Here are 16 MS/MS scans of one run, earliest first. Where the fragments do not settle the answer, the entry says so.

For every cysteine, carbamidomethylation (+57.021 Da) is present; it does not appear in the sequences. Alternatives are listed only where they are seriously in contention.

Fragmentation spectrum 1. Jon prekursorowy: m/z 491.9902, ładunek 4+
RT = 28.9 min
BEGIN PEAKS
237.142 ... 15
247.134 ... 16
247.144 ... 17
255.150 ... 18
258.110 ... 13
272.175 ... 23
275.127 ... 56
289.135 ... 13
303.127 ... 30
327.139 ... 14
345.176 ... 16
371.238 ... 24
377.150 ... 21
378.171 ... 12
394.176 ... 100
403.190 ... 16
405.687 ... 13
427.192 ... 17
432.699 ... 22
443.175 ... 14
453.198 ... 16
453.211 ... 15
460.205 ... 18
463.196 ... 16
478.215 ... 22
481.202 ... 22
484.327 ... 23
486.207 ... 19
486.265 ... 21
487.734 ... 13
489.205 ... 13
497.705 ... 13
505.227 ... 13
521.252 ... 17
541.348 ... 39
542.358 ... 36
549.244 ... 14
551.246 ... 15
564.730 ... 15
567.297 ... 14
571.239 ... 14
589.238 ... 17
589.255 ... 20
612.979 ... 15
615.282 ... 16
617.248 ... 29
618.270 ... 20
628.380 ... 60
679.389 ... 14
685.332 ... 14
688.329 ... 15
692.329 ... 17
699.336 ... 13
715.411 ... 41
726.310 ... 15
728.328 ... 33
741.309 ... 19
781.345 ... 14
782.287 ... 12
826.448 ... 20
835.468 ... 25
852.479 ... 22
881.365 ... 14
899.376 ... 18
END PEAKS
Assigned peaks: nothing assigned
Putative peptide: unknown

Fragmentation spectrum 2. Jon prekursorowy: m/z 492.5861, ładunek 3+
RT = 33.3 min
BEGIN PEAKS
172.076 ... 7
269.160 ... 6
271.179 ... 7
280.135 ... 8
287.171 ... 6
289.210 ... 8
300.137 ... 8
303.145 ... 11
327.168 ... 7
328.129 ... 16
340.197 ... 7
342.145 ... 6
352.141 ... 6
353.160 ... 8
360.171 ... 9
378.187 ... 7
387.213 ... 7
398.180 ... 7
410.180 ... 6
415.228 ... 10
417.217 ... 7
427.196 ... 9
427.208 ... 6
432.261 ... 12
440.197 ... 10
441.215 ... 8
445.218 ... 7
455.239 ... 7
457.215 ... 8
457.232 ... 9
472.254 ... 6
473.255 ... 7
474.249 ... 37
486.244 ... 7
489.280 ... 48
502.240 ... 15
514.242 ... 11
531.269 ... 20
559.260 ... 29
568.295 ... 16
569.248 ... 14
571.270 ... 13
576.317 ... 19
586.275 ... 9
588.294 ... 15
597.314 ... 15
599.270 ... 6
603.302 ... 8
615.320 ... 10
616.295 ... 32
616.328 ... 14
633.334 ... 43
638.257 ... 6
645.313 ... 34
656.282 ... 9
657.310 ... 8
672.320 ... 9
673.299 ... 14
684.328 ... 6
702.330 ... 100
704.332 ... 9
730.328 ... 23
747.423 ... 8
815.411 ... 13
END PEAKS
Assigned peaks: nothing assigned
Putative peptide: no peptide assigned

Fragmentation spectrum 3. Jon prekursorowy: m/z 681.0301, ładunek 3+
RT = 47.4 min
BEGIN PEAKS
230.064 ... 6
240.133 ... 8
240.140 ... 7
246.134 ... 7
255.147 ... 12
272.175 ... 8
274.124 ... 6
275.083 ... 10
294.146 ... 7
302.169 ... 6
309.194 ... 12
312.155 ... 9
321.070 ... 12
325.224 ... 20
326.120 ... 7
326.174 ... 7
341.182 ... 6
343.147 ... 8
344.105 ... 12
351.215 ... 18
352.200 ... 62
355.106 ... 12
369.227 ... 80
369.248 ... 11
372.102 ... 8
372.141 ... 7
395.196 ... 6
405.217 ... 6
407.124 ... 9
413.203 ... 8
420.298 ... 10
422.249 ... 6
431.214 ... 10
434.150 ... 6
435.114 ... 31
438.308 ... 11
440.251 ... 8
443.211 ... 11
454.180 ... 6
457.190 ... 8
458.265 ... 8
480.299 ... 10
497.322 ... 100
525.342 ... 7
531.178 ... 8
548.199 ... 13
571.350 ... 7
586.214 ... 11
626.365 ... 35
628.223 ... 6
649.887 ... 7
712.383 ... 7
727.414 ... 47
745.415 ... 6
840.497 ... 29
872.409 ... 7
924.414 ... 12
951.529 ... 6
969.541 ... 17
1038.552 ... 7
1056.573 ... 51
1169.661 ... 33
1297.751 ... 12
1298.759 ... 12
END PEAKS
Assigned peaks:
497.322: y4
369.227: y3
352.200: y3-NH3
1056.573: y9
727.414: y6
626.365: y5
1169.661: y10
435.114: CCN internal
840.497: y7
325.224: PVK internal
351.215: y3-H2O
969.541: y8
548.199: b4
1298.759: y11 13C
321.070: CC internal
255.147: y2-NH3
1297.751: y11
438.308: PVKL internal
275.083: CN internal
480.299: y4-NH3
431.214: SEIT internal
272.175: y2
458.265: KLSE internal
525.342: PVKLS internal
872.409: b7
274.124: b2
628.223: b5-NH3
434.150: b3
951.529: y8-H2O
Putative peptide: LCCNPVKLSEITEKPPR
Confidence in the match: very strong, 99%
Alternatives: none
Bonds covered: 13 of 16
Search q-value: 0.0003

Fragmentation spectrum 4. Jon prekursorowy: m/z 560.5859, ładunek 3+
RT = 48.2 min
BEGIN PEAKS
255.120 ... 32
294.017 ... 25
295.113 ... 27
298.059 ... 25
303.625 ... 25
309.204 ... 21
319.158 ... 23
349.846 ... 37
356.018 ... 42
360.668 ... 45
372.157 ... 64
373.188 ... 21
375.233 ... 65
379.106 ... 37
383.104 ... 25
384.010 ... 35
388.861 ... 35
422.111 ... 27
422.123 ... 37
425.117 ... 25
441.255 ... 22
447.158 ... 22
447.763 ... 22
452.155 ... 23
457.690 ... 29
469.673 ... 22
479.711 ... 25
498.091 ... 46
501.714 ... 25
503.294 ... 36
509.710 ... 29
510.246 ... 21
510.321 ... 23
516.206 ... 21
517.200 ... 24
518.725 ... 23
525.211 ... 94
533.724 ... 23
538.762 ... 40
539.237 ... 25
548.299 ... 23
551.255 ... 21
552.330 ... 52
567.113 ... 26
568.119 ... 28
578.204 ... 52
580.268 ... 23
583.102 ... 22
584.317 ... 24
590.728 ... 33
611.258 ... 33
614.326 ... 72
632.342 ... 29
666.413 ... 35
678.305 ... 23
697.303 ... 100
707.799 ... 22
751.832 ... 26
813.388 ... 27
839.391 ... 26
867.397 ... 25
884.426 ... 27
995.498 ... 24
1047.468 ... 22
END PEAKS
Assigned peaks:
614.326: y5-H2O
632.342: y5
510.246: y8^2+
Putative peptide: ECIEELCNKEEAR
Confidence in the match: very weak, 35%
Alternatives: none

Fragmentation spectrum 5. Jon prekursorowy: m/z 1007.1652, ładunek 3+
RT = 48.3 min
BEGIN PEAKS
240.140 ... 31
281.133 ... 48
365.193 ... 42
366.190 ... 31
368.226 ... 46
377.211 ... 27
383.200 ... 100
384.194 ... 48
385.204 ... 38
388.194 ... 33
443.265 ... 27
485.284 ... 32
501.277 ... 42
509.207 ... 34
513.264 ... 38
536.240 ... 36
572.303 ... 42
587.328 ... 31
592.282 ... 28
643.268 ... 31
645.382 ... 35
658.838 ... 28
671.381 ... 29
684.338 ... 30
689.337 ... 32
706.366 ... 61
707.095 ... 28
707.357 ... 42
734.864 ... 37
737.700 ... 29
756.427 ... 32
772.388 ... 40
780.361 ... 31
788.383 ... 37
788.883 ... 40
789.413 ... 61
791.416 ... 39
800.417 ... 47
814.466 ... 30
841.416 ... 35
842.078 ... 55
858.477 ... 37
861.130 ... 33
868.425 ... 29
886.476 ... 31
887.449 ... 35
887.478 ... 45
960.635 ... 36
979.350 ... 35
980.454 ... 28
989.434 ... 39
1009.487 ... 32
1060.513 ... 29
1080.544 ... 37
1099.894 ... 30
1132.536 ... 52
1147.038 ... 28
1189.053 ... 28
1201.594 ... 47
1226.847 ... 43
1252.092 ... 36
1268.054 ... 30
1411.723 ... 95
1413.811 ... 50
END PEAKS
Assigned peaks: nothing assigned
Putative peptide: unknown

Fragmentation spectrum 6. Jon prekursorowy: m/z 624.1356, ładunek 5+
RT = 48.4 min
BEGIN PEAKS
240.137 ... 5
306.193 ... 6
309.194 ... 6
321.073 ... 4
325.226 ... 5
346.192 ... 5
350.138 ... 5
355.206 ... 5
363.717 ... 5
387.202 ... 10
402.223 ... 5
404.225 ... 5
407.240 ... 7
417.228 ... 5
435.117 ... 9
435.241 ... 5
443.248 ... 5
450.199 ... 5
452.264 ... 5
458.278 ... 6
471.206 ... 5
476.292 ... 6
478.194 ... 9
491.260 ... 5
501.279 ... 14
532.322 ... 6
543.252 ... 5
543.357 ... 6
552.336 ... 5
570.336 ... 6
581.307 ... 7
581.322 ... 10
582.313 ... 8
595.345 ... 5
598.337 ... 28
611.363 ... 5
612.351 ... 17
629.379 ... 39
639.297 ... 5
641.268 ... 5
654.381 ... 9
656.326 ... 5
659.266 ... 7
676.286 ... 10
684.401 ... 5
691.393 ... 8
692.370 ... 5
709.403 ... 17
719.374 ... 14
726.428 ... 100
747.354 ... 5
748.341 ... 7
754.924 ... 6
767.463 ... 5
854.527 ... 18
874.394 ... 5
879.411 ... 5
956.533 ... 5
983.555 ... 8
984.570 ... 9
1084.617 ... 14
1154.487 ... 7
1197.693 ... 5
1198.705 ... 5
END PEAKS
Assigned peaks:
726.428: y6
629.379: y5
854.527: y7
612.351: y5-NH3
709.403: y6-NH3
1084.617: y9
719.374: b7
654.381: PVKLSE internal
983.555: y8
532.322: y4
476.292: YAKL internal
754.924: y13-H2O^2+
611.363: y5-H2O
363.717: y6^2+
443.248: LSEI internal
1198.705: y10 13C
350.138: GEY internal
471.206: CNPV internal
355.206: y6-NH3^2+
452.264: PPRT internal
325.226: PVK internal
1197.693: y10
Putative peptide: LGGEYAKLCCNPVKLSEITEKPPRTQK
Confidence in the match: strong, 90%
Alternatives: none
Bonds covered: 8 of 26
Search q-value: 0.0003

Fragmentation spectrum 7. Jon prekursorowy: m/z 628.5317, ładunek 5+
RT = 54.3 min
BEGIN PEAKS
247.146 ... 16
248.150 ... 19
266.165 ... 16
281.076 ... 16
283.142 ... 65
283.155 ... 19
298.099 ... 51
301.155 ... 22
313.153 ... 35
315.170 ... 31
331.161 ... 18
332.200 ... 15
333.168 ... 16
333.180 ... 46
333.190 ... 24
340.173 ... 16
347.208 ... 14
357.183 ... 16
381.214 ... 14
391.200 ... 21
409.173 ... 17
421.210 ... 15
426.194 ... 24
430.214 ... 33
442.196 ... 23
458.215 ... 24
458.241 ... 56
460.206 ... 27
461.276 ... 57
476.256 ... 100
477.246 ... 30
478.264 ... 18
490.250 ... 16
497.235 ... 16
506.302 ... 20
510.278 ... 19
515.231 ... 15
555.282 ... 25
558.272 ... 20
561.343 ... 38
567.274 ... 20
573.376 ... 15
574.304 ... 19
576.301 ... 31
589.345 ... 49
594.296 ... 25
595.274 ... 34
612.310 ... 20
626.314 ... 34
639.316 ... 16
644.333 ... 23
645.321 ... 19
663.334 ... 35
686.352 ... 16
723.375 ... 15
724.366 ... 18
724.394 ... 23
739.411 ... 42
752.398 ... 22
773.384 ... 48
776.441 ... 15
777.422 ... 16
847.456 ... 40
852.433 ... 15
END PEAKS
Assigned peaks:
476.256: b4
283.142: PGQ internal
461.276: y4
458.241: b4-H2O
589.345: b5
333.180: y3
847.456: y8
561.343: a5
313.153: QPS internal
663.334: y6
430.214: PGQF internal
315.170: y3-H2O
576.301: y5
460.206: SDKE internal
426.194: CHK internal
752.398: b6
558.272: PGQFQ internal
283.155: y8^3+
645.321: y6-H2O
331.161: SDK internal
332.200: FIA internal
347.208: b3
Putative peptide: FAKEIYPGQFQPSLCHKFIALSDKEGK
Confidence in the match: strong, 90%
Alternatives: none
Bonds covered: 9 of 26
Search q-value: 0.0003

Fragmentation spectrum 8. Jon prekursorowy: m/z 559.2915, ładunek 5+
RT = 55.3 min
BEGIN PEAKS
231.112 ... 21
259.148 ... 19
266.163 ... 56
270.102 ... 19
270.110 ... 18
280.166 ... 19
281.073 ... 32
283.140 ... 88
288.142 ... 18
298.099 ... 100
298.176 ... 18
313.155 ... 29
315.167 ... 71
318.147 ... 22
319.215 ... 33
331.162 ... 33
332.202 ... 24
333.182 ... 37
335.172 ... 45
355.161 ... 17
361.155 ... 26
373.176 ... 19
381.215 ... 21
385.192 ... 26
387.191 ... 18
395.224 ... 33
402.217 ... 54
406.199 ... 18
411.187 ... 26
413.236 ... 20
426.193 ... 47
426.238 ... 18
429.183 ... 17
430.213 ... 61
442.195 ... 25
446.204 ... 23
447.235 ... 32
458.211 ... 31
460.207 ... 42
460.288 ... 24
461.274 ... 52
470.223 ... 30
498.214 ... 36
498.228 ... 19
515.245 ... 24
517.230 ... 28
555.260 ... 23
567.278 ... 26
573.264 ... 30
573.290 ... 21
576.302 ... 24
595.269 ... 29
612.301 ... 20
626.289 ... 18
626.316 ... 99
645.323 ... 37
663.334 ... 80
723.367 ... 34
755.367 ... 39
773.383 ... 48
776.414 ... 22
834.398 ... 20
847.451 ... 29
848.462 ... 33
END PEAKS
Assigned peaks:
663.334: y6
315.167: y3-H2O
461.274: y4
333.182: y3
645.323: y6-H2O
847.451: y8
576.302: y5
776.414: y7
406.199: b3
Putative peptide: EIYPGQFQPSLCHKFIALSDKEGK
Confidence in the match: strong, 90%
Alternatives: none
Bonds covered: 7 of 23
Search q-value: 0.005

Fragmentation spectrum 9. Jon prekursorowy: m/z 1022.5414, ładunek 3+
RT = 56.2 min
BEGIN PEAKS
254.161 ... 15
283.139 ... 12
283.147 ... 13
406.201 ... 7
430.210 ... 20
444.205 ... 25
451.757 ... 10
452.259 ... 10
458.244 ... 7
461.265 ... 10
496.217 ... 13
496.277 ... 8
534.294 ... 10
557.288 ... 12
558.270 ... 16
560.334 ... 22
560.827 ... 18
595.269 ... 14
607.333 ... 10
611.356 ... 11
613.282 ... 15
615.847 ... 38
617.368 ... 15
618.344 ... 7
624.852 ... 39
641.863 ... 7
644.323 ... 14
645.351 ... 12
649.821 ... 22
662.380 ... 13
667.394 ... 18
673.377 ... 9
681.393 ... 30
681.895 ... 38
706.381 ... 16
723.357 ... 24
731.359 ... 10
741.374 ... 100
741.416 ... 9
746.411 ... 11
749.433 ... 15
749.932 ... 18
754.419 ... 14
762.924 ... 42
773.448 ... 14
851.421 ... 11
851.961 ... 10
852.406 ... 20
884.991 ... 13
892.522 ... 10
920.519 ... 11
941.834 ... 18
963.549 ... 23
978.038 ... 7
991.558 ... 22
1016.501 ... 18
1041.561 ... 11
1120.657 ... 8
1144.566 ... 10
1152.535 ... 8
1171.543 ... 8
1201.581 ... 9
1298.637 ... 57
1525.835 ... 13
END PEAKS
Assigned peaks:
741.374: y6
1298.637: y11
681.895: b11^2+
444.205: y3
723.357: y6-H2O
649.821: y11^2+
430.210: PGQF internal
1016.501: y8
558.270: PGQFQ internal
773.448: PRPFFK internal
595.269: PSLCH internal
644.323: y5
645.351: PRPFF internal
283.139: PGQ internal
557.288: y4
851.421: y7-H2O
746.411: b12^2+
534.294: KEIY internal
1144.566: y9
731.359: y12^2+
673.377: b11-NH3^2+
741.416: b6
1201.581: y10
406.201: EIY internal
Putative peptide: KDPRPFFKFAKEIYPGQFQPSLCHK
Confidence in the match: very strong, 99%
Alternatives: none
Bonds covered: 12 of 24
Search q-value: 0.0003

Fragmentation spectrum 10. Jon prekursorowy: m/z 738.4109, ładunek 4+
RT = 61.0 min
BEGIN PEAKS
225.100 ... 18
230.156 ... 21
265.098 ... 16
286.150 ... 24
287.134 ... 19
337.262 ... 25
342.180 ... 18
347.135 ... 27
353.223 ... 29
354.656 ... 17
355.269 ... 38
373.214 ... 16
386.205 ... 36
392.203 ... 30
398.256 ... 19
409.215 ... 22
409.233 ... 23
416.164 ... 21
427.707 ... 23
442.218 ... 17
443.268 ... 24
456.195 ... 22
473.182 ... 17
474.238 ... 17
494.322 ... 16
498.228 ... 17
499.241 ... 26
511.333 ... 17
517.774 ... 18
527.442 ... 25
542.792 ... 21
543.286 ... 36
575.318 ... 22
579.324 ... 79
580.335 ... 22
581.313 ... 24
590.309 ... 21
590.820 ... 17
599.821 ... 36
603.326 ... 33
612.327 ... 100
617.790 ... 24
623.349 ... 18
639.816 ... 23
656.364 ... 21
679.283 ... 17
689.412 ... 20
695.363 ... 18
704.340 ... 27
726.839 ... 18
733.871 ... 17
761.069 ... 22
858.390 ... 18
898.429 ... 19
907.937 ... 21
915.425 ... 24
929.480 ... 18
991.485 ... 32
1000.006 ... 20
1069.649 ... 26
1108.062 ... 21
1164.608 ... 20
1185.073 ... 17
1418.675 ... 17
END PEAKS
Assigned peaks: nothing assigned
Putative peptide: unidentified

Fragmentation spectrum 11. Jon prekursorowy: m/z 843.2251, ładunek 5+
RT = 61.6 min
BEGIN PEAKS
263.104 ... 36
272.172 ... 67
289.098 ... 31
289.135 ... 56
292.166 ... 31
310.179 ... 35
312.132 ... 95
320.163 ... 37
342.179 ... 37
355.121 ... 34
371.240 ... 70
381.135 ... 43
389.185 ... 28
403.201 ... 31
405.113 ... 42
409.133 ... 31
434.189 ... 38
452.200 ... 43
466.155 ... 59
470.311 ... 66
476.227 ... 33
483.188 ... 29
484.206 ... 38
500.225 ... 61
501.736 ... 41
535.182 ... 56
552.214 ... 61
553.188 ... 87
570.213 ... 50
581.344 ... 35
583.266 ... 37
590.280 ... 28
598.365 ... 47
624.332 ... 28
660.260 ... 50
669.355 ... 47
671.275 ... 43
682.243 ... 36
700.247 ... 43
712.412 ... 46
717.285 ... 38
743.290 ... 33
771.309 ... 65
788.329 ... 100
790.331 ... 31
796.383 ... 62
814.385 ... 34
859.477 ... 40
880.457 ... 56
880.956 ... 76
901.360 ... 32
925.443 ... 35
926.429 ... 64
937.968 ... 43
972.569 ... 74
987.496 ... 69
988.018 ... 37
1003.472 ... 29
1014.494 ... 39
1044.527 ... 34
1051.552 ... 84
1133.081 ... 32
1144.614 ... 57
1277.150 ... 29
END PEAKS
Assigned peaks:
1051.552: y18^2+
880.956: y15^2+ 13C
972.569: y8
371.240: y3
987.496: y17^2+
272.172: y2
470.311: y4
926.429: b8-NH3
796.383: b7
1144.614: y10
880.457: y15^2+
598.365: y5
712.412: y6
452.200: CKY internal
937.968: y16^2+
859.477: y7
1014.494: b9
320.163: FAT internal
342.179: NQV internal
581.344: y5-NH3
925.443: b8-H2O
355.121: CHG internal
1133.081: y19^2+
1277.150: y21^2+
Putative peptide: IIQCHGSFATASCLICKYKVDCEAVRGDIFNQVVPR
Confidence in the match: strong, 90%
Alternatives: none
Bonds covered: 16 of 35
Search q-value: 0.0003

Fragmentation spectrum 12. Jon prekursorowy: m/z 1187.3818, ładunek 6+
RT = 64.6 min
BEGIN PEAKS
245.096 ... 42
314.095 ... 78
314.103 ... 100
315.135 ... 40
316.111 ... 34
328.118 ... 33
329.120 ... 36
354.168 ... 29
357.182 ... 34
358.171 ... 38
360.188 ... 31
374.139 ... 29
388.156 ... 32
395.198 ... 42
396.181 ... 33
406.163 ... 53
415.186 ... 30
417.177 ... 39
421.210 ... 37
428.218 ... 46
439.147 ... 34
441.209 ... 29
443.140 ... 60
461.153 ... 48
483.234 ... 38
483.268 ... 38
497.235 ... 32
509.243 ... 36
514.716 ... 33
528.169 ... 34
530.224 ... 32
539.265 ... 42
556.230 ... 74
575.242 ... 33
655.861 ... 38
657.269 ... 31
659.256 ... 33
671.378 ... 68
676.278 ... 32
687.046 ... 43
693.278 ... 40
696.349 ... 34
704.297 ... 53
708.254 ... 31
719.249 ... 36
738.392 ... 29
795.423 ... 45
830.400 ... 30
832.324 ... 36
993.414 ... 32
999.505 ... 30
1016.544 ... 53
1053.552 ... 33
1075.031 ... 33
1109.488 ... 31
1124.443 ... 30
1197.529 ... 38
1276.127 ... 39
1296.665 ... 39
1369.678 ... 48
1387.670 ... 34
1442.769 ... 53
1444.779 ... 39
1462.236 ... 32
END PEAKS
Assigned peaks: nothing assigned
Putative peptide: unknown

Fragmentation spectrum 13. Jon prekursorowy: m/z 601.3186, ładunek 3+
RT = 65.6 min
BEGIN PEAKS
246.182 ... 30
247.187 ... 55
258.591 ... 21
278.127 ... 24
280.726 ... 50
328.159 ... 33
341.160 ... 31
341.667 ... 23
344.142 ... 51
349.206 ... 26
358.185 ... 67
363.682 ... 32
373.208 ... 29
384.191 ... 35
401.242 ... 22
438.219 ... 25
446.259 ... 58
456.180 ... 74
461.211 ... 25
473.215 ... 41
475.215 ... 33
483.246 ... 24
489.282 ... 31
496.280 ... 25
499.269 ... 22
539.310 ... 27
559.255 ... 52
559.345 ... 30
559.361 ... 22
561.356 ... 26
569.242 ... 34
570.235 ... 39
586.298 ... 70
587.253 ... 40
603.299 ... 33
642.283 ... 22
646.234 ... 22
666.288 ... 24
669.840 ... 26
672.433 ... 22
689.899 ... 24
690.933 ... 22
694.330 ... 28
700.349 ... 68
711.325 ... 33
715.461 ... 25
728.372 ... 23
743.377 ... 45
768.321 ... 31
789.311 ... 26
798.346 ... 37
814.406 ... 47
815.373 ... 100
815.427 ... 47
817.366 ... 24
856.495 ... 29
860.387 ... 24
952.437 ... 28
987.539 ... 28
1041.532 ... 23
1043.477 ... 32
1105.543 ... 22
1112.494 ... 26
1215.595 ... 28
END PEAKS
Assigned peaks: nothing assigned
Putative peptide: no peptide assigned

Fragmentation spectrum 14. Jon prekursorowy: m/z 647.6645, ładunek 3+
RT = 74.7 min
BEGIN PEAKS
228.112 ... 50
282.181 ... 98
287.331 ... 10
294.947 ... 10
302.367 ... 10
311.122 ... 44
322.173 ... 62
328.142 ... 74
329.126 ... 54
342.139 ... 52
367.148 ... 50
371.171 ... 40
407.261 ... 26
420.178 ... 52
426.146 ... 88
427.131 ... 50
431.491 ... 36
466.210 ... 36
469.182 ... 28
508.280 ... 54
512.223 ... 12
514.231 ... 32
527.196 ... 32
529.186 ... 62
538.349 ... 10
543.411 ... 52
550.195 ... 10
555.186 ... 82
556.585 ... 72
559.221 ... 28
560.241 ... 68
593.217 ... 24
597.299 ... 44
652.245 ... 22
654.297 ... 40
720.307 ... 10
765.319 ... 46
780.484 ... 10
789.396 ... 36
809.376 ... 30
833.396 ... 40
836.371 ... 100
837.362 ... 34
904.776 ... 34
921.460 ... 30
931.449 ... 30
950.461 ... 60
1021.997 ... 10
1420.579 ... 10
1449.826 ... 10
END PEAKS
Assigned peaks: nothing assigned
Putative peptide: no peptide assigned

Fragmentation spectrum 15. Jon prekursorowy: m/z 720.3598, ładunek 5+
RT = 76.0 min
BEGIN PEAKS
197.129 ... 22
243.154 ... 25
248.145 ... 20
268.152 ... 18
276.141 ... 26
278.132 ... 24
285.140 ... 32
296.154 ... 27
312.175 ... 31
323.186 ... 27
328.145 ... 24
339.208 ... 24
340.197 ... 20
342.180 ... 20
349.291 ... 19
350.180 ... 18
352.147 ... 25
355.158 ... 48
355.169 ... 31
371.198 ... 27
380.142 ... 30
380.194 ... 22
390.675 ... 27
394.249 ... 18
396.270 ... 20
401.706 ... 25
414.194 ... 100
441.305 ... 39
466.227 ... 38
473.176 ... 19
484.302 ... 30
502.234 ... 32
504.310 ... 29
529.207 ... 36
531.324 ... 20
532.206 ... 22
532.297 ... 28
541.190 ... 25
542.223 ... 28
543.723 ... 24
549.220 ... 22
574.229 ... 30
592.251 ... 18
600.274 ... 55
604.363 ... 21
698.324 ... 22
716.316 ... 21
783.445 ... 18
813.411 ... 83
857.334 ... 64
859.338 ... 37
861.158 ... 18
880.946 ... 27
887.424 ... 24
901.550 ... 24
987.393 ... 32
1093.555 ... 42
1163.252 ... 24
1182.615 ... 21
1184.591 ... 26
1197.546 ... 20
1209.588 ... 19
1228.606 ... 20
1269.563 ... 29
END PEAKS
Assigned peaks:
414.194: b3
813.411: y6
857.334: b7
502.234: PEQF internal
312.175: y2
574.229: b4
542.223: b9^2+
698.324: y5-H2O
1209.588: y10-NH3
Putative peptide: CPRCPADEPLAIMKPEIVFFGENLPEQFHR
Confidence in the match: weak, 60%
Alternatives: none

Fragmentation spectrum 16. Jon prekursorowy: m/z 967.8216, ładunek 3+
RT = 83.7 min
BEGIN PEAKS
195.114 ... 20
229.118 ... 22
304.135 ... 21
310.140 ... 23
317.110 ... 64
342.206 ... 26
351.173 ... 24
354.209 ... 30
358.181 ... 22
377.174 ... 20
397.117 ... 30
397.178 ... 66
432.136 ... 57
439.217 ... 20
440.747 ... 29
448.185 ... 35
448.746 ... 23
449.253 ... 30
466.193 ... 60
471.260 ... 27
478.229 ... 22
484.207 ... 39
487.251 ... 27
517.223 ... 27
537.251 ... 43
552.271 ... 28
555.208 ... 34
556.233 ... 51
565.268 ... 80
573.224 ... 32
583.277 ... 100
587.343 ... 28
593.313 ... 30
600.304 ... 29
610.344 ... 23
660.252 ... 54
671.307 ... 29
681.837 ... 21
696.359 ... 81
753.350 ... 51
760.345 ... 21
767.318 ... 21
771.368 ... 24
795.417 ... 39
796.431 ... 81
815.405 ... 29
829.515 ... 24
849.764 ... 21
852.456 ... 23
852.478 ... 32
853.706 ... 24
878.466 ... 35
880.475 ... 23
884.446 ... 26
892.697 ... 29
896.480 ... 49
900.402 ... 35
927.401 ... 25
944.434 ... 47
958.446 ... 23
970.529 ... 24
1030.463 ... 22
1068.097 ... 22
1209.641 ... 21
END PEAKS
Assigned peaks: nothing assigned
Putative peptide: not identified

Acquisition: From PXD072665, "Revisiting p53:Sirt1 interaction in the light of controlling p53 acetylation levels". Derived from Homo sapiens. Recombinant proteins cross-linked with DSBU (50-fold excess, 4 °C, 60 min) or incubated with NAD+; digested with trypsin/AspN or ArgC; nano-LC C18 120 min gradient; timsTOF Pro DDA-PASEF. Recorded for this sample: material: recombinant Sirt1; treatment: DSBU cross-linking; extract: AspN and trypsin digest. The enzyme used for digestion was trypsin.